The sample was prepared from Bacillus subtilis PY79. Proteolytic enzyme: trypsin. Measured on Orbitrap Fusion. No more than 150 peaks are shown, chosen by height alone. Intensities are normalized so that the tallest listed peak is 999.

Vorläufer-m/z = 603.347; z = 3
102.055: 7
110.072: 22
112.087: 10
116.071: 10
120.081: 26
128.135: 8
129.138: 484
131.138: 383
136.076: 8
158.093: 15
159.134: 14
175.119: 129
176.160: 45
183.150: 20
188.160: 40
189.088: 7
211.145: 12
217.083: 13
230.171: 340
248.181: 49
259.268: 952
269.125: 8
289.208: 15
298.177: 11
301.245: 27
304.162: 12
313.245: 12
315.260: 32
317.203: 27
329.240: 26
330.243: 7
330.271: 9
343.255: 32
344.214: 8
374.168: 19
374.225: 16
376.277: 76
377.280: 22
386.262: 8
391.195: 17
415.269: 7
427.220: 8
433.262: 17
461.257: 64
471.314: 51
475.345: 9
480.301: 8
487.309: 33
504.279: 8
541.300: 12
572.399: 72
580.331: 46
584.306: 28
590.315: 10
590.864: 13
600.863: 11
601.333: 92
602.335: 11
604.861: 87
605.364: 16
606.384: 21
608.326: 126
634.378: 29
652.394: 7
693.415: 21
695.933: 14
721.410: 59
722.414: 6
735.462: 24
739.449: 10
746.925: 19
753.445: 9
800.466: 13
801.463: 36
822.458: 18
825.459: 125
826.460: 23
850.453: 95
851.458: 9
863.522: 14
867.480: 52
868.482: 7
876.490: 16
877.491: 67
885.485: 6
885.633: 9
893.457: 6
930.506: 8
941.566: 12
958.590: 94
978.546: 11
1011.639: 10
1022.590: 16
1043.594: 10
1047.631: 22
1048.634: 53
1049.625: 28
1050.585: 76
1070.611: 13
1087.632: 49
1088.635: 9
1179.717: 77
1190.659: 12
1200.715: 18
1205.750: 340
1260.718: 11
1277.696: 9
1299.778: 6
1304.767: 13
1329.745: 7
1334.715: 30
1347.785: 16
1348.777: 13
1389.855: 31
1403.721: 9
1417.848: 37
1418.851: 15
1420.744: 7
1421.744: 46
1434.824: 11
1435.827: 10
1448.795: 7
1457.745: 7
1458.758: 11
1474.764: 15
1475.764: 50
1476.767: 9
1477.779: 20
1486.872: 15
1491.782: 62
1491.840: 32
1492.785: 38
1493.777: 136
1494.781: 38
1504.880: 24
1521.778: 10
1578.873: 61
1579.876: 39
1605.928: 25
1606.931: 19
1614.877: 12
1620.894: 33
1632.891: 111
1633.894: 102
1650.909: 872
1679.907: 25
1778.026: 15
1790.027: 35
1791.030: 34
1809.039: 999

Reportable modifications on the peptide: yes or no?
Reportable modification: yes; a TMT 6/10/11-plex tag on the N-terminus and a TMT 6/10/11-plex tag on K7.

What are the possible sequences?
[TMT6plex]-SGSFIEK[TMT6plex]PLSER, 0.99

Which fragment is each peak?
129.14 reporter ion | 131.14 reporter ion | 230.17 cleaved tag | 175.12 y1 | 608.33 b4 | 850.45 b6 | 958.59 y6 | 601.33 y5 | 461.26 b3 | 721.41 b5 | 1087.63 y7 | 580.33 a4 | 1417.85 b9 | 1491.84 y11 | 1389.86 a9 | 584.31 y5-NH3 | 317.20 b1 | 120.08 Imm-F | 1504.88 b10 | 693.42 a5 | 374.17 y3-NH3 | 822.46 a6 | 1200.72 y8 | 433.26 a3 | 391.20 y3 | 374.23 b2 | 1347.79 y9 | 289.21 a1 | 1486.87 b10-H2O | 1418.85 b9 isotope | 158.09 y1-NH3 | 1304.77 b8 | 1070.61 y7-NH3 | 1348.78 y9 isotope | 304.16 y2 | 941.57 y6-NH3 | 600.86 y8 2+ | 602.34 y5 isotope | 1434.82 y10 | 590.32 b4-H2O | 112.09 Imm-R-NH3 | 1435.83 y10 isotope | 851.46 b6 isotope | 1088.64 y7 isotope | 128.14 reporter ion | 504.28 y4 | 102.06 Imm-E | 722.41 b5 isotope

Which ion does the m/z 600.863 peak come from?
At m/z 600.863: y8 2+, corresponding to the last 8 residues (IEKPLSER), charge 2+.